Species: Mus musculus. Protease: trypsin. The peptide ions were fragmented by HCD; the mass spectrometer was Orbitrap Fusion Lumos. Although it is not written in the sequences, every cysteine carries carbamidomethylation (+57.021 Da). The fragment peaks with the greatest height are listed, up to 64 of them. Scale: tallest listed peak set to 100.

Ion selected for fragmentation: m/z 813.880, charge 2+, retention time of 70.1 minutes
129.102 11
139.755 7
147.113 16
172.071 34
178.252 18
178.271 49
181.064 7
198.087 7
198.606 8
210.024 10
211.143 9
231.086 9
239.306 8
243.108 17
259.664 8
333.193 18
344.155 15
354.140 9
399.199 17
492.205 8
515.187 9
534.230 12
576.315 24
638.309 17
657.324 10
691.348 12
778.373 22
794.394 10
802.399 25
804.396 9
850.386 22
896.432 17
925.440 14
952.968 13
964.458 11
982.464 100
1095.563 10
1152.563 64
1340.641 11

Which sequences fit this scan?
ATNGMGIGFSN(deam)GSVWK [confident]

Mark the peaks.
y1 (147.113); y2 (333.193); y5 (576.315); y6 (691.348); y7 (778.373); y8 (925.440); y9 (982.464); y10 (1095.563); y11 (1152.563); y13 (1340.641); b4 (344.155); y1-H2O (129.102); y9-H2O (964.458); b6-NH3 (515.187); internal-NG (172.071)

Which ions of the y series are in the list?
y1, y2, y5, y6, y7, y8, y9, y10, y11 and y13.

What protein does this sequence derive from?
Cytochrome P450 2C54 (Cyp2c54, Q6XVG2), residues 106 to 121.

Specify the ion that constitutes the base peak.
Ion y9 is the peak at m/z 982.464: the last 9 residues (GFSNGSVWK), charge 1+.

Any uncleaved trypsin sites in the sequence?
None.